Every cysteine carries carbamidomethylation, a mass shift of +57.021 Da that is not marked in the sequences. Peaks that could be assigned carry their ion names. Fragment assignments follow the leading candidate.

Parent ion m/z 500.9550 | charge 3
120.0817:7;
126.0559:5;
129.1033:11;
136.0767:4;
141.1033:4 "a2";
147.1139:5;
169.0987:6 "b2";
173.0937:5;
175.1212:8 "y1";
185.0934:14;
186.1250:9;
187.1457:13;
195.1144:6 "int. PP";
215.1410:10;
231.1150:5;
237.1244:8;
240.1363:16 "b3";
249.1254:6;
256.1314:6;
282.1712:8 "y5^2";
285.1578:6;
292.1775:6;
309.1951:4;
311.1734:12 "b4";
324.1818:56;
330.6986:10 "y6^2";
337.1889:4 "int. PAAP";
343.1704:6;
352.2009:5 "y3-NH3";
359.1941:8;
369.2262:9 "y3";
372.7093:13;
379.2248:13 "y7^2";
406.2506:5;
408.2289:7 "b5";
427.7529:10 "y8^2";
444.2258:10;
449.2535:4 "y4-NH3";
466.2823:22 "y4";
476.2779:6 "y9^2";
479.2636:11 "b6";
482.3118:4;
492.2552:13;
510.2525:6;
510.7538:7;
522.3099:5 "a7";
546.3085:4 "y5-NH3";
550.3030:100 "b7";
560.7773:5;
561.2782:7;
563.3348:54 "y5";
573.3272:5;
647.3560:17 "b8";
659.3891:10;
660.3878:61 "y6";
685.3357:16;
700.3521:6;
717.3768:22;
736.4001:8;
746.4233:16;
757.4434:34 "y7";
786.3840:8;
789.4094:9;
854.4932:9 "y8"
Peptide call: APAAPAAPPPPPPPPR
Chance of being right: 0.90
Modifications: none | Molecular formula: C71H109N19O17 | Error: +12.2 ppm | Backbone bonds with an ion: 13 of 15 | Residues the ladder does not order: A1-P2

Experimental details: Sample origin: Homo sapiens. Protease used: trypsin. Fragmentation: HCD.